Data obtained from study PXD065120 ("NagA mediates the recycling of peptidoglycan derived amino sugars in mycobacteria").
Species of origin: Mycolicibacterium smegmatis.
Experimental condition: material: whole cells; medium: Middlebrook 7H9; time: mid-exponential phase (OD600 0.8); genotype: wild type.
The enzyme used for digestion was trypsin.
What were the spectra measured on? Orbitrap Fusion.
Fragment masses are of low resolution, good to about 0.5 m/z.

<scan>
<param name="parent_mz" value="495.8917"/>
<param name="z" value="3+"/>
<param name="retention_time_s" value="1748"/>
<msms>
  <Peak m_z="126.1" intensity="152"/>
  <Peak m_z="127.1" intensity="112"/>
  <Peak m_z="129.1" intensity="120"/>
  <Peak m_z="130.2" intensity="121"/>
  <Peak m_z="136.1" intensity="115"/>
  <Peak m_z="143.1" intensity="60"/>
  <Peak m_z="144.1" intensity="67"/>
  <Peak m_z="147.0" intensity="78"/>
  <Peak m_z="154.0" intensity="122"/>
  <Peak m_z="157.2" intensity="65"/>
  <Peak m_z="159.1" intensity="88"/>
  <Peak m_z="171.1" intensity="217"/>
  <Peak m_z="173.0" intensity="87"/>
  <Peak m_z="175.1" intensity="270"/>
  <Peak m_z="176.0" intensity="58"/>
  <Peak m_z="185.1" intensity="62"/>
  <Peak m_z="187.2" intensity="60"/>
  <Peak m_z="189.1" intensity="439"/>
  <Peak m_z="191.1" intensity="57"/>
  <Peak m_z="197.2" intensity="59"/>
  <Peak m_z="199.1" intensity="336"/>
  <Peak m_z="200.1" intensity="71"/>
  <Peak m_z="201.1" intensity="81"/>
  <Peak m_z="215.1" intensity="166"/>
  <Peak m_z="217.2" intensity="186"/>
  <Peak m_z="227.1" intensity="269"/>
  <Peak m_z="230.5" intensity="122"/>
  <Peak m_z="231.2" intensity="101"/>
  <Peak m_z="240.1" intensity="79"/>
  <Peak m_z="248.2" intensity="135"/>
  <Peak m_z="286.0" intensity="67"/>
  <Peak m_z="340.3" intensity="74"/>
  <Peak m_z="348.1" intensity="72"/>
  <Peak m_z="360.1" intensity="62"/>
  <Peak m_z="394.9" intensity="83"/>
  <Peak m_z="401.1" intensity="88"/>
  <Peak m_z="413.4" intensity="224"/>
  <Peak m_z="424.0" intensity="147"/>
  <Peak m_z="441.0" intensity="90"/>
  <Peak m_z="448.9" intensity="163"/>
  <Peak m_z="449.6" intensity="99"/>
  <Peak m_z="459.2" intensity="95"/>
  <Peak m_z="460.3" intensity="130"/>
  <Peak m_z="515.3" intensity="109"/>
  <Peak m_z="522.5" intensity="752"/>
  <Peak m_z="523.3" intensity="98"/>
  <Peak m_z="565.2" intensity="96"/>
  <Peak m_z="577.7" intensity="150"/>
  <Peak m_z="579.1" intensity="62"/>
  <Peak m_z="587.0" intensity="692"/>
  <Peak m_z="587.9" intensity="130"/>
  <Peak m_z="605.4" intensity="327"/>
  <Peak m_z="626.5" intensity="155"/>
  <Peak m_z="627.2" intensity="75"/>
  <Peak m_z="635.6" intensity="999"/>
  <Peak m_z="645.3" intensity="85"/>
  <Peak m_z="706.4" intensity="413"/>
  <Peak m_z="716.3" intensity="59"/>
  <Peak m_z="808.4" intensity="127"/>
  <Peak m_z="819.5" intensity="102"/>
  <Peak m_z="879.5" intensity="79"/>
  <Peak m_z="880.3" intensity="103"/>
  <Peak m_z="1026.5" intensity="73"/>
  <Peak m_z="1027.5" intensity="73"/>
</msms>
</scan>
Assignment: SEPEFAYSDRER (confidence 99%)
Modified residues: none
Error: +0.1 ppm
Matched intensity: 50%
Bond coverage: 7 of 11
Observed mass: 1484.653 Da
Residues whose order the peaks leave open: S1-E2, Y7-D9, R10-E11
Peak assignments: 136.1 = imm(Y); 157.2 = y1-H2O; 175.1 = y1; 189.1 = a2; 199.1 = b2-H2O; 217.2 = b2; 413.4 = y6²⁺; 424.0 = y10³⁺; 448.9 = y7²⁺; 460.3 = y3; 522.5 = y8²⁺; 587.0 = y9²⁺; 626.5 = y10-H2O²⁺; 635.6 = y10²⁺; 645.3 = y5-NH3; 808.4 = y6-NH3; 879.5 = y7-NH3; 1026.5 = b9